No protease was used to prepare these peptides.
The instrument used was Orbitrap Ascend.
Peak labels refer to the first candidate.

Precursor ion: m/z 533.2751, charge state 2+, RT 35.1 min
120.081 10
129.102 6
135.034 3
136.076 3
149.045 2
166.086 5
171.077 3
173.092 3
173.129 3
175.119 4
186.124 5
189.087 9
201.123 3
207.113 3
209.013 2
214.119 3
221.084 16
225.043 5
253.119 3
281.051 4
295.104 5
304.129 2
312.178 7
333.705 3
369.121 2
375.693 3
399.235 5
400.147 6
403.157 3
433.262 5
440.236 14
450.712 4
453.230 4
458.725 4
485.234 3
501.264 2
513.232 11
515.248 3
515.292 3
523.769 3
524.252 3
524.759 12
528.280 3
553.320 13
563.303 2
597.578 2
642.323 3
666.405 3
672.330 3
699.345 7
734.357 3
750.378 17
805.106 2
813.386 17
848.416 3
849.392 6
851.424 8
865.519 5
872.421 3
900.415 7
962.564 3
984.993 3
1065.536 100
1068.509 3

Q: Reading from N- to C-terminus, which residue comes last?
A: Arginine (R)

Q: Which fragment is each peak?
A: 175.119 = y1+ +R, 312.178 = y2+ +H, 440.236 = y3+ +Q, 553.320 = y4+ +I, 666.405 = y5+ +L, 333.705 = y5++, 400.147 = b4+, 513.232 = b5+ +L, 171.077 = a2+, 485.234 = a5+, 524.759 = precursor-NH3++

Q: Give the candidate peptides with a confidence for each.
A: [Gln->pyro-Glu]-QSSNLIQHR
ID confidence: very high, 99%
Probable co-eluting peptide: REIENGNSF, charge 2, m/z 533.25; its peaks: 166.086 = y1+, 253.119 = y2+, 399.235 = b3+, 528.280 = b4+, 642.323 = b5+, 699.345 = b6+, 813.386 = b7+, 900.415 = b8+